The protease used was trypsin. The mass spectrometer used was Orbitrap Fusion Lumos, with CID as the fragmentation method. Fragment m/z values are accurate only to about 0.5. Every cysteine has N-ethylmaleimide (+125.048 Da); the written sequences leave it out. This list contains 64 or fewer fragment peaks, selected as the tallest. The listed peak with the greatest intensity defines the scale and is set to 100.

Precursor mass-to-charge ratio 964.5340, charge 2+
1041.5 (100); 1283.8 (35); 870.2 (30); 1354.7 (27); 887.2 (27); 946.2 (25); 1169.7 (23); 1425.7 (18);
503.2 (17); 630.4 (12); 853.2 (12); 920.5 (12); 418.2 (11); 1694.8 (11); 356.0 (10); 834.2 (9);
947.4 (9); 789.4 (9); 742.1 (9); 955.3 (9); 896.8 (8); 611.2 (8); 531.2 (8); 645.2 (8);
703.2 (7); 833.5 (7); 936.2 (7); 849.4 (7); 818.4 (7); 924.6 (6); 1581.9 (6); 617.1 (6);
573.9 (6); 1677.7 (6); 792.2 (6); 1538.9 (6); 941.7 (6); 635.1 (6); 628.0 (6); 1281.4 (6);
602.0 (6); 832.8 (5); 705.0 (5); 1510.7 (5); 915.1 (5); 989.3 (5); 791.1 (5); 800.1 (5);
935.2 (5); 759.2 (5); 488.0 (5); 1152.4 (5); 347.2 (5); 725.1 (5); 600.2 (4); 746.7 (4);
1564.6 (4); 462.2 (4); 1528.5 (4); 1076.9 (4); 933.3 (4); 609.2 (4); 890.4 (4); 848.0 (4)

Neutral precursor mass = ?
The expression (m/z − 1.00728) × 2 evaluates to 1927.053 Da.

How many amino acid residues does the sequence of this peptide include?
Length: 18 residues.

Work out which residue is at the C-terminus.
Lysine, written K.

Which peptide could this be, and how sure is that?
FNQLAANQPNTVVLAISK
Reliability: almost certain

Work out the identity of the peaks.
ion	m/z
y3	347.2
y4	418.2
y5	531.2
y6	630.4
y10	1041.5
y11	1169.7
y12	1283.8
y13	1354.7
y14	1425.7
y15	1538.9
y16 2+	834.2
b4	503.2
b6	645.2
b7	759.2
b8	887.2
b14	1510.7
b15	1581.9
b16	1694.8
b6-NH3	628.0
b7-NH3	742.1
b8-NH3	870.2
b15-NH3	1564.6
b16-NH3	1677.7
prec-H2O 2+	955.3